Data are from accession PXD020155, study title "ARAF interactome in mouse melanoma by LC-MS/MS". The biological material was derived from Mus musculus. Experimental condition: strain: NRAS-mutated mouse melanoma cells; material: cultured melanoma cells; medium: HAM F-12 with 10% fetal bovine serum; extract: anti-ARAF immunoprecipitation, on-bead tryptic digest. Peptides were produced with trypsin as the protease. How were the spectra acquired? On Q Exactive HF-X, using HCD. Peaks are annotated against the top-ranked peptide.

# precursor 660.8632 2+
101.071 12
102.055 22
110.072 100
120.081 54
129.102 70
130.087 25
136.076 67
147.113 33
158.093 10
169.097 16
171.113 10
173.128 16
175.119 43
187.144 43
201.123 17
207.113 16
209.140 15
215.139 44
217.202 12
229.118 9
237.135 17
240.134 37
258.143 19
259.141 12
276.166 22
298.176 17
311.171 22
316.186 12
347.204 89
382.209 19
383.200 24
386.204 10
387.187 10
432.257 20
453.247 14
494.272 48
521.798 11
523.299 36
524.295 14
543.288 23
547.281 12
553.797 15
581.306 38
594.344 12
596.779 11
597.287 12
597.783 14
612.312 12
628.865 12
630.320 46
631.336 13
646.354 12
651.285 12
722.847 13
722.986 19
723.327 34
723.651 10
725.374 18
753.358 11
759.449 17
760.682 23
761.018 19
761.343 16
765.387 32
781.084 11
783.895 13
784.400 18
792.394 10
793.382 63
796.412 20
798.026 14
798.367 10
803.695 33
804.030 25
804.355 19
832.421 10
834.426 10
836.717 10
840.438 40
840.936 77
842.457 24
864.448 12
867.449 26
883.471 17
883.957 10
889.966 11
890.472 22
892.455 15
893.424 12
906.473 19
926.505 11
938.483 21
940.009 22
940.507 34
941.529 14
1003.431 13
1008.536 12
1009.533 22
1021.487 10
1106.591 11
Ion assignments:
129.102,y1-H2O
494.272,y8-H2O^2
215.139,b2
187.144,a2
147.113,y1
130.087,y1-NH3
102.055,imm E
432.257,y3
906.473,y7
298.176,b3-H2O
553.797,y9^2
628.865,prec-CH4SO^2
316.186,b3
646.354,y5
547.281,y4
521.798,y9-CH4SO^2
1106.591,y9
Suggested sequence: TLTVM[Oxidation]LVDERK [90%]
Modifications: oxidation on M5; Error: -0.0 ppm; Share of listed intensity explained: 19%; Source protein: Filamin A-interacting protein 1-like (Filip1l, Q6P6L0); Position in protein: 493-503; Residues whose order the peaks leave open: T1-L2, M5-L6, E9-R10